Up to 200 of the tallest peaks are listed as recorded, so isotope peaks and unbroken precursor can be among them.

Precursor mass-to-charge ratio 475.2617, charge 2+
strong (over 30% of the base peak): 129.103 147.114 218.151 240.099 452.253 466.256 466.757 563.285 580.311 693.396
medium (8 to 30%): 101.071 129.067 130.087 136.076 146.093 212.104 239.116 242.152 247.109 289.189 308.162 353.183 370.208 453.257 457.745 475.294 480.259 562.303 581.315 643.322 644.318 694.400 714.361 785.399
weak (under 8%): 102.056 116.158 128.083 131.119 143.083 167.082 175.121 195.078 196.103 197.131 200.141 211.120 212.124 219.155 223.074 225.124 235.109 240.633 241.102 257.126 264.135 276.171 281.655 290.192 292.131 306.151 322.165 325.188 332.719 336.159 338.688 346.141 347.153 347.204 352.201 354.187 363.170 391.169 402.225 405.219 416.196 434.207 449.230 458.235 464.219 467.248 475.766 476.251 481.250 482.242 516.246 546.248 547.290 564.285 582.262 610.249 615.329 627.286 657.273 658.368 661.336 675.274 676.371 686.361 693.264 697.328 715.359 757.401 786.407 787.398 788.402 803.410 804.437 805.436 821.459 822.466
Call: QQLQYAAK
Reliability: 0.99
Competing matches: nothing close
Mods: none; Chemical formula: C42H68N12O13; Monoisotopic mass: 948.5029 Da; Precursor mass error: +6.3 ppm; Matched intensity: 76%; Bonds covered: 7 of 7; Precursor neutral mass: 948.509 Da; Order not fixed by the main ion series: none
Matched peaks:
  466.256 precursor-H2O²⁺
  452.253 y4
  693.396 y6
  466.757 precursor-H2O²⁺+i
  147.114 y1
  240.099 b2-NH3
  218.151 y2
  580.311 y5
  563.285 y5-NH3
  129.103 y1-H2O
  289.189 y3
  714.361 b6-H2O
  643.322 b5-H2O
  353.183 b3-NH3
  101.071 a1
  130.087 y1-NH3
  480.259 b4-H2O
  785.399 b7-H2O
  242.152 int(QL)
  694.400 y6+i
  136.076 Imm-Y
  239.116 b2-H2O
  453.257 y4+i
  581.315 y5+i
  370.208 b3
  715.359 b6-H2O+i
  257.126 b2
  786.407 b7-H2O+i
  347.204 y6²⁺
  564.285 y5-NH3+i
  821.459 y7
  200.141 y2-H2O
  804.437 y7-NH3
  676.371 y6-NH3
  363.170 int(QYA)
  405.219 int(LQY)
  803.410 b7
  352.201 b3-H2O
  476.251 int(LQYA)
  290.192 y3+i
  292.131 int(QY)
  354.187 b3-NH3+i
  235.109 int(YA)
  805.436 y7-NH3+i
  434.207 int(QYAA)
  822.466 y7+i
  338.688 y6-NH3²⁺
  264.135 int(QY-CO)
  219.155 y2+i
  661.336 b5
  241.102 b2-NH3+i
  143.083 int(AA)

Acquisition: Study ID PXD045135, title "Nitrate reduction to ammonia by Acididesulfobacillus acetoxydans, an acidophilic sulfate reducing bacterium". Sample organism: Acididesulfobacillus acetoxydans. Sample details: strain: DSM 29876; material: cells; medium: anoxic basal medium with glycerol and yeast extract; time: mid-exponential phase; treatment: sulfate as electron acceptor (20 mM sulfate). Digestion was done with trypsin. Tandem mass spectra were obtained on Orbitrap Exploris 480 by means of HCD fragmentation.